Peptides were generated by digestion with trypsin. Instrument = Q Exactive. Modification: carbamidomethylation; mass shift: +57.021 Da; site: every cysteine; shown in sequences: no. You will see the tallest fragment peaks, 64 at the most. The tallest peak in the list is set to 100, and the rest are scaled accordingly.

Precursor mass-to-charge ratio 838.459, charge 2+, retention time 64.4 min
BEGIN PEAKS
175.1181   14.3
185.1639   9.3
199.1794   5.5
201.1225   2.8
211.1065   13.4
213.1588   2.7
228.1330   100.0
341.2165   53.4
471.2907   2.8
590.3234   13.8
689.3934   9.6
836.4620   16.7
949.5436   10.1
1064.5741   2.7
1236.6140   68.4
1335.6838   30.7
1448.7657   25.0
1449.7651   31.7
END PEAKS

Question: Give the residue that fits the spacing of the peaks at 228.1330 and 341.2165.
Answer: The gap equals 113.0835 and corresponds to leucine or isoleucine (L/I), which has a residue mass of 113.0841.

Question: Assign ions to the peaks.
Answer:
175.1181: y(1) +R
590.3234: y(5)
689.3934: y(6) +V
836.4620: y(7) +F
949.5436: y(8) +L
1064.5741: y(9) +D
1236.6140: y(11) +GD
1335.6838: y(12) +V
1448.7657: y(13) +L
228.1330: b(2) +VQ
341.2165: b(3) +L
211.1065: b(2)-17
185.1639: LV-28 internal
201.1225: VT internal
213.1588: LV internal
1449.7651: y(13) isotope

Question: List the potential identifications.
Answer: VQLVGDDLFVTNTVR [99%]

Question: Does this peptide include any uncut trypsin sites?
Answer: No missed cleavages.